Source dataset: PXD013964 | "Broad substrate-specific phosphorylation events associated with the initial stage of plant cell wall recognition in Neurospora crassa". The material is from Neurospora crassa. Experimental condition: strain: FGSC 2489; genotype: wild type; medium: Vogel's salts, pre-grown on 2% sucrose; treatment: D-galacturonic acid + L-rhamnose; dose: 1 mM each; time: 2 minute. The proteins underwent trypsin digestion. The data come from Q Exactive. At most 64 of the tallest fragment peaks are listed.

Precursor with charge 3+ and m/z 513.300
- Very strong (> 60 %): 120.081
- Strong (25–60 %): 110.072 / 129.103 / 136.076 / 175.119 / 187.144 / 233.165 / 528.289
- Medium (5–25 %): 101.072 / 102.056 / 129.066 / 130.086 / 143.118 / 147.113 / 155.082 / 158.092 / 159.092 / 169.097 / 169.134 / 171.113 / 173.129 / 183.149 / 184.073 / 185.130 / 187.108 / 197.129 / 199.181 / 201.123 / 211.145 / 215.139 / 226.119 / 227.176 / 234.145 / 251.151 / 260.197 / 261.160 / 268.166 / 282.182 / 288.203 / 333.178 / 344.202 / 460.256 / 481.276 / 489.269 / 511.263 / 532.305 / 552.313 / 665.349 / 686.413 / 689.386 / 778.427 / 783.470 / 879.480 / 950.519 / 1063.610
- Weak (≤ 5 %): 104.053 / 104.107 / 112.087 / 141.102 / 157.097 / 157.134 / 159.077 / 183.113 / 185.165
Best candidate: LFTLLATIHPQQR
Match confidence: very high
Mods: none | Chemical formula: C71H116N20O18 | Calculated mass: 1536.8776 Da | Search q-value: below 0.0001
Annotated peaks: y1 at 175.119, y4 at 528.289, y5 at 665.349, y5^2+ at 333.178, y6 at 778.427, y7 at 879.480, y8 at 950.519, y9 at 1063.610, y9^2+ at 532.305, b2 at 261.160, y1-17 at 158.092, y4-17 at 511.263, a2 at 233.165, internal-LA-28 at 157.134, internal-LA at 185.130, internal-TL-28 at 187.144, internal-TL-18 at 197.129, internal-LL-28 at 199.181, internal-TL at 215.139, internal-PQ at 226.119, internal-LL at 227.176, internal-IH at 251.151, immonium Q at 101.072, immonium H at 110.072, immonium R-17 at 112.087, immonium F at 120.081